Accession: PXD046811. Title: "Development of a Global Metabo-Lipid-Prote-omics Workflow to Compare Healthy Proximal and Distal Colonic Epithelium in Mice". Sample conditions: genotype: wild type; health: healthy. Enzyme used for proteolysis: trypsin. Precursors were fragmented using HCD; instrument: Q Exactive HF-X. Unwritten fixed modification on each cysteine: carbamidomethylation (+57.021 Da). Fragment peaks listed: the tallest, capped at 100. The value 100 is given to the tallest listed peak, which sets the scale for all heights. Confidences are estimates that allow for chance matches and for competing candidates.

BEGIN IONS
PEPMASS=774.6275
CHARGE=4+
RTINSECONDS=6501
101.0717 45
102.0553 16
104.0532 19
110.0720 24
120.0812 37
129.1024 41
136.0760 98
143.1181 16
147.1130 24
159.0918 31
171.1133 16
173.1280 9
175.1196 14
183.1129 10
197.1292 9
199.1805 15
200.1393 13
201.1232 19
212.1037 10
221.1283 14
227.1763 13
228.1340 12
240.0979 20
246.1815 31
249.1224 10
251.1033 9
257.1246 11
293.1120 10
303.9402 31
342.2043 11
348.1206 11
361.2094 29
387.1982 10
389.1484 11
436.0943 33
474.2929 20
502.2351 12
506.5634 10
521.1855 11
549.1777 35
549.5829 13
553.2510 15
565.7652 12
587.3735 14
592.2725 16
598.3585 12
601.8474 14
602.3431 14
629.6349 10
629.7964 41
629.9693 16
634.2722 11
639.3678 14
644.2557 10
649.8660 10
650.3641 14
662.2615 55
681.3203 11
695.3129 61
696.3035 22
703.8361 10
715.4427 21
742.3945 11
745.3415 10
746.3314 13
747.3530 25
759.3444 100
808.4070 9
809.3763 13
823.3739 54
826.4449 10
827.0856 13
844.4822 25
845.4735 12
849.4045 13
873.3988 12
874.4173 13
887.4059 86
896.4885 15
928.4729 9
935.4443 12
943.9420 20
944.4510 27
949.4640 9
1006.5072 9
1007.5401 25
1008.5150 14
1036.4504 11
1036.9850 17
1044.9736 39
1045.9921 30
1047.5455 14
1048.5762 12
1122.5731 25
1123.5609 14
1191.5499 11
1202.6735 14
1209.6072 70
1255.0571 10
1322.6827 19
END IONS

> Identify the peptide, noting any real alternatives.
EREMAEIRDQMQQQLSDYEQLLDVK
Confidence: 99%

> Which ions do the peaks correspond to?
147.1130: y1, 246.1815: y2, 361.2094: y3, 474.2929: y4, 587.3735: y5, 715.4427: y6, 844.4822: y7, 1007.5401: y8, 1122.5731: y9, 1209.6072: y10, 1322.6827: y11, 827.0856: y20^3, 565.7652: b9^2, 629.7964: b10^2, 695.3129: b11^2, 759.3444: b12^2, 506.5634: b12^3, 823.3739: b13^2, 887.4059: b14^2, 943.9420: b15^2, 629.6349: b15^3, 1044.9736: b17^2, 1255.0571: b20^2, 129.1024: y1-18, 935.4443: b15-17^2, 1036.4504: b17-17^2, 102.0553: a1, 387.1982: a3, 173.1280: int(LS-28), 183.1129: int(LS-18), 199.1805: int(LL-28), 201.1232: int(LS), 227.1763: int(LL), 257.1246: int(QQ), 293.1120: int(YE), 342.2043: int(LLD), 101.0717: immonium Q, 104.0532: immonium M, 136.0760: immonium Y, 629.9693: b15^3 13C, 944.4510: b15^2 13C